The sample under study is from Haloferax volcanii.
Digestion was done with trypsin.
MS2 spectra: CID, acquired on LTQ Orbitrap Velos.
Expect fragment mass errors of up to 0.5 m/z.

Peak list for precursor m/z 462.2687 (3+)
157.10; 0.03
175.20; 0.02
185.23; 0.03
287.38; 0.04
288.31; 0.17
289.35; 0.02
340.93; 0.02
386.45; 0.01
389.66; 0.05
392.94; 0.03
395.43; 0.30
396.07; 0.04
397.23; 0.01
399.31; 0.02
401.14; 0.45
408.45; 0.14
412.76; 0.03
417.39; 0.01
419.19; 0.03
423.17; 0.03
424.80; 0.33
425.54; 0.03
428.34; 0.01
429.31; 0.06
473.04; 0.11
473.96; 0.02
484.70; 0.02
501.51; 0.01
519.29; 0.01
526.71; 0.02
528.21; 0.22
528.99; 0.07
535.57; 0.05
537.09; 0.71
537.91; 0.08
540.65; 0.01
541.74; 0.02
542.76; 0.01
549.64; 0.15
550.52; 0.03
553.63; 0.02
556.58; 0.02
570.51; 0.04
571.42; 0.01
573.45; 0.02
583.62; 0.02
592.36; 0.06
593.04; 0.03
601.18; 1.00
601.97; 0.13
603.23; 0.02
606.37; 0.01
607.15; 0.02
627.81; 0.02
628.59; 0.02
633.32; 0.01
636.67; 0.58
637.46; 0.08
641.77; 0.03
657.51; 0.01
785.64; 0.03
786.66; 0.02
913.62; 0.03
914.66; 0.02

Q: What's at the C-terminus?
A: The residue is arginine (R).

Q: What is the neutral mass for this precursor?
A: 1383.784 Da [(m/z − 1.00728) × 3].

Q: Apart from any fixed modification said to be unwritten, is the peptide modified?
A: No modification to report.

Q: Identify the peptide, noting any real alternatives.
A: LAKQEIEREIR
Assignment confidence: very strong, 99%
Could also be: none found

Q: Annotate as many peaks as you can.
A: y2 (288.31), y4 (573.45), y4++ (287.38), y6++ (408.45), y7++ (473.04), y8++ (537.09), y9++ (601.18), y9+++ (401.14), y10++ (636.67), y10+++ (424.80), b2 (185.23), b5 (570.51), b8++ (484.70), b9++ (549.64), y8-H2O++ or y8-NH3++ (528.21), b5 13C (571.42)